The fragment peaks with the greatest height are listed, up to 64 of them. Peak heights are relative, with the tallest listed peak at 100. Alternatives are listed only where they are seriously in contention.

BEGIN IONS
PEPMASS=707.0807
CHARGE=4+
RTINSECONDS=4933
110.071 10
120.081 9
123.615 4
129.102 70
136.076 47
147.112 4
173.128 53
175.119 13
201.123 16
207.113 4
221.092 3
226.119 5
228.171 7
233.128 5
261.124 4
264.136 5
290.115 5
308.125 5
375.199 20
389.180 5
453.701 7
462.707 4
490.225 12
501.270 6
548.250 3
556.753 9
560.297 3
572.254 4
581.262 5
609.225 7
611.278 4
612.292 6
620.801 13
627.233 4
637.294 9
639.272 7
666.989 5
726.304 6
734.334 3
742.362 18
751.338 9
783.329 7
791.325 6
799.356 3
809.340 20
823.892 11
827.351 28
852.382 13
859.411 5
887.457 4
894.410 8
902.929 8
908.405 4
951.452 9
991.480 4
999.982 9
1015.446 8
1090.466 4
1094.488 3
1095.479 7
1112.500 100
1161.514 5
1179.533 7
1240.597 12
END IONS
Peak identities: {"175.119": "y(1)", "375.199": "y(3)", "490.225": "y(4)", "637.294": "y(5)", "751.338": "y(6)", "852.382": "y(7)", "1015.446": "y(8)", "1112.500": "y(9)", "556.753": "y(9)(2+)", "1240.597": "y(10)", "620.801": "y(10)(2+)", "742.362": "y(13)(2+)", "823.892": "y(14)(2+)", "859.411": "y(15)(2+)", "902.929": "y(16)(2+)", "951.452": "y(17)(2+)", "999.982": "y(18)(2+)", "666.989": "y(18)(3+)", "201.123": "b(2)", "639.272": "b(6)", "726.304": "b(7)", "827.351": "b(8)", "462.707": "b(9)(2+)", "1179.533": "b(12)", "1094.488": "y(9)-H2O", "1095.479": "y(9)-NH3", "612.292": "y(10)-NH3(2+)", "894.410": "y(16)-NH3(2+)", "809.340": "b(8)-H2O", "453.701": "b(9)-H2O(2+)", "1161.514": "b(12)-H2O", "581.262": "b(12)-H2O(2+)", "173.128": "a(2)", "611.278": "a(6)", "799.356": "a(8)", "221.092": "int YG", "228.171": "int VK", "233.128": "int PY-CO", "261.124": "int PY", "290.115": "int YGS-H2O", "308.125": "int YGS", "110.071": "immonium H", "120.081": "immonium F", "136.076": "immonium Y"}
Proposed peptide: SLEGDHSTPPSAYGSVKPYTNFDAER [very strong, 99%]
Mods: none
Elemental formula: C123H181N33O44
Theoretical neutral mass: 2824.2940 Da
Explained intensity: 78%
Bonds covered: 18 of 25
From protein: Annexin A2 (Anxa2, P07356)
Residues: 12-37
Organism: Mus musculus
Measured neutral mass: 2824.294 Da
Cleavage: one end was not made by the enzyme
Order not shown by the fragments: S1-L2, E3-H6, G14-V16, A24-E25

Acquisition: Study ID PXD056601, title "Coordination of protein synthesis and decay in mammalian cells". Sample origin: Mus musculus. Protein cleavage by trypsin. Mass spectrometer Orbitrap Exploris 480, fragmentation HCD.